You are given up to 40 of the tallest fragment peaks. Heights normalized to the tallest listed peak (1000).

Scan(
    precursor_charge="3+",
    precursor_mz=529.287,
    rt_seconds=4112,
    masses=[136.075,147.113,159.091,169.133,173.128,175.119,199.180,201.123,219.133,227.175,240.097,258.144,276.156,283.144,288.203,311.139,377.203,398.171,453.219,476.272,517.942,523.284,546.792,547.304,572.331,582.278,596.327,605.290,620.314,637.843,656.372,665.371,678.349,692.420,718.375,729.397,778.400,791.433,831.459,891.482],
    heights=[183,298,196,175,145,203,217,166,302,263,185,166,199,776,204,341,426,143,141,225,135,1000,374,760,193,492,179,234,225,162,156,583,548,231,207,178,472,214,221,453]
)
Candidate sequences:
- QQWRPVLMAVTEK: 0.99
Mods: none; Share of listed intensity explained: 64%; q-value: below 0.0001; Protein match: Beta-2-syntrophin (SNTB2, Q13425); Protein positions: 343-355; Measured neutral mass: 1584.839 Da
Peak assignments: 147.113 is y1, 159.091 is W immonium, 173.128 is internal VT-CO, 201.123 is internal VT, 240.097 is b2-NH3, 258.144 is y2-H2O, 276.156 is y2, 377.203 is y3, 476.272 is y4, 523.284 is precursor-H2O^3+, 546.792 is b9-H2O^2+, 547.304 is y5, 572.331 is y10^2+, 582.278 is b4-NH3, 596.327 is b10-H2O^2+, 656.372 is y11-H2O^2+, 665.371 is y11^2+, 678.349 is y6, 729.397 is y12^2+, 778.400 is b6-NH3, 791.433 is y7, 891.482 is b7-NH3

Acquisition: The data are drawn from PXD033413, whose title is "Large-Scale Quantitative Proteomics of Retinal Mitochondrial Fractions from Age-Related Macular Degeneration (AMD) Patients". Sampled organism(s): Homo sapiens. Conditions of this sample: material: retinal pigment epithelium, organelle-enriched fraction; clinical group: no AMD (Minnesota Grading System stage 1). Peptides were generated by digestion with trypsin. These spectra were measured on Orbitrap Fusion Lumos.